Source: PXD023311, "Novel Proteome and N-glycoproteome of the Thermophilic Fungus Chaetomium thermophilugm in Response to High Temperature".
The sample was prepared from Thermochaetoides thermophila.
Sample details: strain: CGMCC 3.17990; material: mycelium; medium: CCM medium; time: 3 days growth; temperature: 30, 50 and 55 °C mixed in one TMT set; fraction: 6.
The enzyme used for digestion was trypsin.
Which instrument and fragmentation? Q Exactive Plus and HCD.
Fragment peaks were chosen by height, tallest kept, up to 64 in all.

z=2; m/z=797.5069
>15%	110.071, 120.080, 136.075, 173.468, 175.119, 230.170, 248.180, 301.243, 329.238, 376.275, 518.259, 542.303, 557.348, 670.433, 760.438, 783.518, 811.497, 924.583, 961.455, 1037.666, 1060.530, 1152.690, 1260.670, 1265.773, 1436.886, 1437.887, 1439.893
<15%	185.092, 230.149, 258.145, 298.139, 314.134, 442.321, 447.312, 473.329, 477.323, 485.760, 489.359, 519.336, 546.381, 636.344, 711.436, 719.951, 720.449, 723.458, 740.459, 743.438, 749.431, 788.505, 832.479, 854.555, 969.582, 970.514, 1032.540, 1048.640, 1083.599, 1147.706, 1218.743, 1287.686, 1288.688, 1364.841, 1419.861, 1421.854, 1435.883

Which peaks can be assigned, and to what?
376.275 is y1+, 447.312 is y2+, 546.381 is y3+, 740.459 is y4+, 811.497 is y5+, 924.583 is y6+, 1037.666 is y7+, 519.336 is y7++, 1152.690 is y8+, 1265.773 is y9+, 329.238 is b1+, 442.321 is b2+, 557.348 is b3+, 670.433 is b4+, 783.518 is b5+, 854.555 is b6+, 1048.640 is b7+, 1147.706 is b8+, 1218.743 is b9+, 301.243 is a1+, 788.505 is precursor-H2O++, 110.071 is immonium H, 230.170 is cleaved tag

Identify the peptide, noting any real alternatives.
{"[TMT6plex]-VLDLIAH[Carbamidomethyl]VAK[TMT6plex]": "fairly confident, 90%"}

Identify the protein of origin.
Glyceraldehyde-3-phosphate dehydrogenase (CTHT_0004880, G0RXZ8, Chaetomium thermophilum), residues 323 to 332.

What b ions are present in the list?
b1, b2, b3, b4, b5, b6, b7, b8 and b9.